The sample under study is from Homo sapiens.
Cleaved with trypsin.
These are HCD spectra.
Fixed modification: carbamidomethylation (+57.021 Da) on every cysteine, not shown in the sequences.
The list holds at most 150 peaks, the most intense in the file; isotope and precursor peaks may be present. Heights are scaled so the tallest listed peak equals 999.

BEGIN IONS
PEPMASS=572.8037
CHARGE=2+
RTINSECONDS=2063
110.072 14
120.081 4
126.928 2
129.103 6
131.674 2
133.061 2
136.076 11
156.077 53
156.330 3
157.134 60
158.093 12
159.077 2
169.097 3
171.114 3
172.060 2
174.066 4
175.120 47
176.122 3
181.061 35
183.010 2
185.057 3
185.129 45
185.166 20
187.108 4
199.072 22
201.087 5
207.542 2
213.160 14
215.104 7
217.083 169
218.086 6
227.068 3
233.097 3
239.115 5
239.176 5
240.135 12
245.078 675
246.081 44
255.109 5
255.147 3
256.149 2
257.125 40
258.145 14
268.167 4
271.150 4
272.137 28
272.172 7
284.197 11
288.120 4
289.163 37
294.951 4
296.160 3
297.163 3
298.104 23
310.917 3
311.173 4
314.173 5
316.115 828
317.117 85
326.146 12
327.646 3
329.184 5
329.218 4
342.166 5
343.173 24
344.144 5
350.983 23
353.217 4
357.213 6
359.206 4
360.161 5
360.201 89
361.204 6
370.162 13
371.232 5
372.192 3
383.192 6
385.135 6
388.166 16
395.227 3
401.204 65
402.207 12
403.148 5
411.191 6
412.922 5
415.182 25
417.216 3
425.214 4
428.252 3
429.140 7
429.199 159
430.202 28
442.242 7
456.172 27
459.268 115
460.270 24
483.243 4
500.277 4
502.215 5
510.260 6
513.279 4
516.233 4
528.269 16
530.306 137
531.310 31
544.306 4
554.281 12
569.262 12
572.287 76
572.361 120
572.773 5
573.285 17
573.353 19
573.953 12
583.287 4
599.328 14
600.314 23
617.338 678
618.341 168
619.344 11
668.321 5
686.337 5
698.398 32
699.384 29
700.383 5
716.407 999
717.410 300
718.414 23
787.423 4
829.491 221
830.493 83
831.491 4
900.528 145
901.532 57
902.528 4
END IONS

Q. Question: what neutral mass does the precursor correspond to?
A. Mass (neutral) 1143.593 Da, computed as (m/z − 1.00728) × 2.

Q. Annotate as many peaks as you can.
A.
mz,ion
175.120,y1
289.163,y2
360.201,y3
459.268,y4
530.306,y5
617.338,y6
716.407,y7
829.491,y8
900.528,y9
245.078,b2
316.115,b3
429.199,b4
528.269,b5
686.337,b7
158.093,y1-NH3
271.150,y2-H2O
272.137,y2-NH3
343.173,y3-NH3
442.242,y4-NH3
513.279,y5-NH3
599.328,y6-H2O
600.314,y6-NH3
698.398,y7-H2O
699.384,y7-NH3
227.068,b2-H2O
298.104,b3-H2O
411.191,b4-H2O
510.260,b5-H2O
668.321,b7-H2O
217.083,a2
288.120,a3
401.204,a4
157.134,internal-AI-CO
159.077,internal-SA
169.097,internal-VS-H2O
171.114,internal-AV
185.129,internal-AI
185.166,internal-IV-CO
187.108,internal-VS
201.087,internal-Q[+0.9840]A
213.160,internal-IV
240.135,internal-VSA-H2O
258.145,internal-VSA
284.197,internal-AIV
314.173,internal-Q[+0.9840]AI
329.184,internal-SAVA
357.213,internal-VSAV
371.232,internal-AIVS
176.122,y1 13C
218.086,a2 13C
246.081,b2 13C
317.117,b3 13C
361.204,y3 13C
402.207,a4 13C
430.202,b4 13C
460.270,y4 13C
531.310,y5 13C
618.341,y6 13C
619.344,y6 13C2
700.383,y7-NH3 13C
717.410,y7 13C
718.414,y7 13C2
830.493,y8 13C
831.491,y8 13C2
901.532,y9 13C
902.528,y9 13C2

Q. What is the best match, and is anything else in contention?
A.
#1 DQ[+0.9840]AIVSAVANR (near certain, 99%)

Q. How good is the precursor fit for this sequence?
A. The expected m/z is 572.8015, making the error +3.9 ppm.

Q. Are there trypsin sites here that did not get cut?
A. Zero missed sites.

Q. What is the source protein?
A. DNA-directed RNA polymerase III subunit RPC3 (POLR3C, Q9BUI4), residues 248 to 258.